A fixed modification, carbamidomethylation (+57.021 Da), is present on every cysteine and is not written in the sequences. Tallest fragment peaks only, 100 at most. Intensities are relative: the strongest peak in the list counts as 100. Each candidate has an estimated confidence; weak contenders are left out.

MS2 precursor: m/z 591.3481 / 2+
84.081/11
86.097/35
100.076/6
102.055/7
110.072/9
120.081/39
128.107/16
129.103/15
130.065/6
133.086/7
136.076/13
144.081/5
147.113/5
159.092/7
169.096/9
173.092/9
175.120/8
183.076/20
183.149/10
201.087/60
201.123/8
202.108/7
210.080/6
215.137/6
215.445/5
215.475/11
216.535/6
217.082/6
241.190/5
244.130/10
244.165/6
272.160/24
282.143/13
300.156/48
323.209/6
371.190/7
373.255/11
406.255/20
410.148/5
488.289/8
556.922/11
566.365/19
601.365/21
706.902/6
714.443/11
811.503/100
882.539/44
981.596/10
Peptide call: LQEPLLEALR
Est. probability: 95%
Modifications: none
Formula: C53H92N14O16
Explained intensity: 30%
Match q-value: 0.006
Protein match: Retinoic acid receptor gamma (Rarg, P18911)
Protein positions: 353-362
Taxon: Mus musculus
Fragment annotation: 175.120: y1; 488.289: y4; 601.365: y5; 714.443: y6; 811.503: y7; 406.255: y7++; 371.190: b3; 86.097: immonium L/I; 102.055: immonium E

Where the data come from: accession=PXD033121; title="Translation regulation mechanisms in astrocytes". This one is from Mus musculus. The protease used was trypsin. Fragmentation by HCD; spectra measured on Q Exactive HF.